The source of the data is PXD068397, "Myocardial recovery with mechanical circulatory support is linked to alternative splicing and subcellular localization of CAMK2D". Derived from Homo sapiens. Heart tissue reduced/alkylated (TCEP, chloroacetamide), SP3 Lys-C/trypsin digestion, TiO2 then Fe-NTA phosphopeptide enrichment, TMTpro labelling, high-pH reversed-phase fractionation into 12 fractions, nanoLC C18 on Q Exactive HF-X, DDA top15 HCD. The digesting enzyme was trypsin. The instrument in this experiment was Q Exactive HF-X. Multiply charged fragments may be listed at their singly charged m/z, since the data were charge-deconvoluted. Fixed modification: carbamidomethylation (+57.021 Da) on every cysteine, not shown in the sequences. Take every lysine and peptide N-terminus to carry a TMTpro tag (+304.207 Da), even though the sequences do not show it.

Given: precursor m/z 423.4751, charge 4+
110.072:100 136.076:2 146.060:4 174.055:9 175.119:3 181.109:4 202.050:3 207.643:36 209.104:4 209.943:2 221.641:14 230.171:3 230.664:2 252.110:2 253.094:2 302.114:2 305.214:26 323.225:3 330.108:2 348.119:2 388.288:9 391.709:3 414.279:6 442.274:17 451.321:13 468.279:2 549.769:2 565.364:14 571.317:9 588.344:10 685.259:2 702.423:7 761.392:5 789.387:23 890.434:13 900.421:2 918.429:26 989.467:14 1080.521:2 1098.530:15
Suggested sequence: HEW[Dioxidation]EAHNK, probability 90%
Modified residues: dioxidation on W3; Molecular formula: C62[13C]14H113N17[15N]4O22; Monoisotopic mass: 1689.8720 Da; Error: -0.4 ppm; Intensity explained: 72%; Bond coverage: 7 of 7; Observed mass: 1689.871 Da; Order taken from the database: none
Identified fragments: imm(H) 110.07, int AH-CO 181.11, int AH 209.10, b1++ 221.64, int HN 252.11, cleaved tag 305.21, int EW[Dioxidation]-H2O 330.11, int EW[Dioxidation] 348.12, a1+ 414.28, b1+ 442.27, y1+ 451.32, y2+ 565.36, b2+ 571.32, y3+ 702.42, a3+ 761.39, b3+ 789.39, a4+ 890.43, b4-H2O+ 900.42, b4+ 918.43, b5+ 989.47